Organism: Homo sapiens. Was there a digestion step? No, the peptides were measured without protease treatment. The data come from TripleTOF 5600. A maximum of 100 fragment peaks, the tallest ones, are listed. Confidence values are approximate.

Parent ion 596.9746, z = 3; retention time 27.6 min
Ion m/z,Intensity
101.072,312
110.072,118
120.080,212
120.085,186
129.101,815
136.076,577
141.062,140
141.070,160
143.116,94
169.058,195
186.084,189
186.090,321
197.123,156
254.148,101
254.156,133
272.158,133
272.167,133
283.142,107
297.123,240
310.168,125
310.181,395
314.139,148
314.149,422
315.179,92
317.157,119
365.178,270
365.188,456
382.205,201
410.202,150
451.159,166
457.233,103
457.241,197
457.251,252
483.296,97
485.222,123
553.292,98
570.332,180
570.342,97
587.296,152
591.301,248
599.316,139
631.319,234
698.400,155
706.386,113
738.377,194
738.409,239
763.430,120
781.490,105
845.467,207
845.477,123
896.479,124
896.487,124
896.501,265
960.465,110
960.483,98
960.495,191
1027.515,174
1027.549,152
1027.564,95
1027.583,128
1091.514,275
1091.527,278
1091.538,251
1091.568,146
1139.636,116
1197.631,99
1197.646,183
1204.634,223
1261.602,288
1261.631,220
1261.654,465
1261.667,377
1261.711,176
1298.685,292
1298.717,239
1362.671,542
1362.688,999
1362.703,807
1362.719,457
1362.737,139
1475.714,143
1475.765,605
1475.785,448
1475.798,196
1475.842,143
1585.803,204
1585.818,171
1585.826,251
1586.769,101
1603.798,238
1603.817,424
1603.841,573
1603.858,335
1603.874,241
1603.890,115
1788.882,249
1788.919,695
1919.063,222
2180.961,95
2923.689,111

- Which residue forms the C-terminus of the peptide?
  That is lysine (K).

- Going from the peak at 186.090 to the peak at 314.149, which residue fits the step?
  Gap: 128.059 | Match: glutamine (Q) | Residue mass: 128.059

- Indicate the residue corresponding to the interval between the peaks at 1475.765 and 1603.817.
  A difference of 128.052 is observed; it matches glutamine (Q), residue mass 128.059.

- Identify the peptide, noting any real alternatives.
  ANQLTGLMDM[+15.9949]KIFYK [confident]

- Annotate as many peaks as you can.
  imm Q	101.072
imm F	120.080
y1-H2O	129.101
imm Y	136.076
b2-NH3	169.058
b2	186.090
LTG-H2O internal	254.148
LTG internal	272.158
b3-NH3	297.123
y2	310.181
b3	314.149
b4-NH3	410.202
y3	457.241
y4-NH3	553.292
y4	570.332
parent-NH3+++	591.301
y10-CH4SO++	599.316
y10++	631.319
b7	698.400
y12-CH4SO++	706.386
y12++	738.377
y6	845.467
y7-CH4SO	896.487
y7	960.483
b10	1091.514
y8	1091.527
y10-CH4SO	1197.646
y9	1204.634
y10	1261.631
y11-CH4SO	1298.685
y11	1362.688
y12	1475.765
y13-H2O	1585.818
y13-NH3	1586.769
y13	1603.817
parent	1788.919

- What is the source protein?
  Sortilin-related receptor (SORL1, Q92673), residues 998 to 1012.

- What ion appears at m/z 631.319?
  The peak at m/z 631.319 is assigned to y10++, which represents the last 10 residues (GLMDMKIFYK), charge 2+.

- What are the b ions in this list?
  b2, b3, b7 and b10.

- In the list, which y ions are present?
  y2, y3, y4, y6, y7, y8, y9, y10, y11, y12 and y13.